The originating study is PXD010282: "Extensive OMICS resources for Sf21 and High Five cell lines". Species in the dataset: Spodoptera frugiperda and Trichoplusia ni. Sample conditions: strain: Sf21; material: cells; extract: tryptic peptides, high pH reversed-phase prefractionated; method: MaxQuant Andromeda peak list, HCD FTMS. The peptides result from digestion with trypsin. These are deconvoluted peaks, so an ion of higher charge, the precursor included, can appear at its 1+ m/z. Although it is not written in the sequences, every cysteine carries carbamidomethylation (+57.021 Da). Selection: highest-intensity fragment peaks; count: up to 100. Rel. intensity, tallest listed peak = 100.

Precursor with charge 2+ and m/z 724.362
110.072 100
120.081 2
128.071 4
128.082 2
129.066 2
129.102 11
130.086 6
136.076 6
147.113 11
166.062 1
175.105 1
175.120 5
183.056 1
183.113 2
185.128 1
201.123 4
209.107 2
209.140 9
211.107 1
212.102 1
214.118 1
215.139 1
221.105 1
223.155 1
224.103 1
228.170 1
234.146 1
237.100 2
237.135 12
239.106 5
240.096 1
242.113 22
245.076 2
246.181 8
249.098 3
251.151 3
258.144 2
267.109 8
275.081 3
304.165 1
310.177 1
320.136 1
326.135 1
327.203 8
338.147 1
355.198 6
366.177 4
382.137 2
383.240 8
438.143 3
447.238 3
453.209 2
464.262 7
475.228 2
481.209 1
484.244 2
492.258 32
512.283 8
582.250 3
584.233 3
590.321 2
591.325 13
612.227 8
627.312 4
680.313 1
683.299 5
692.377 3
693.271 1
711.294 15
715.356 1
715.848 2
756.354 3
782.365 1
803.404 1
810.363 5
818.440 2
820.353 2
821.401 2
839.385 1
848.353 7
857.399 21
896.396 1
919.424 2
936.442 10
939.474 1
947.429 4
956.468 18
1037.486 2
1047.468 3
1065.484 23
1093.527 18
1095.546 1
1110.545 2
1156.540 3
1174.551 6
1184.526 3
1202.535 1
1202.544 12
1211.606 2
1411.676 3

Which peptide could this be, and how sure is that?
[Formyl]-VNLHVTEDEHVK (fairly high, 90%)

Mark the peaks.
147.113 y1, 246.181 y2, 383.240 y3, 512.283 y4, 627.312 y5, 756.354 y6, 857.399 y7, 956.468 y8, 1093.527 y9, 128.071 b1, 242.113 b2, 355.198 b3, 492.258 b4, 591.325 b5, 692.377 b6, 936.442 b8, 1065.484 b9, 1202.544 b10, 129.102 y1-H2O, 130.086 y1-NH3, 228.170 y2-H2O, 839.385 y7-H2O, 224.103 b2-H2O, 475.228 b4-NH3, 803.404 b7-H2O, 919.424 b8-NH3, 1047.468 b9-H2O, 1184.526 b10-H2O, 214.118 a2, 327.203 a3, 464.262 a4, 1037.486 a9, 1174.551 a10, 715.356 p-H2O^2, 715.848 p-NH3^2, 183.113 int(VT-H2O), 201.123 int(VT), 209.140 int(HV-CO), 223.155 int(LH-CO), 237.135 int(HV), 245.076 int(ED), 249.098 int(EH-H2O), 251.151 int(LH), 267.109 int(EH), 366.177 int(EHV), 382.137 int(DEH), 110.072 immonium H

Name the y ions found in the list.
y1, y2, y3, y4, y5, y6, y7, y8 and y9.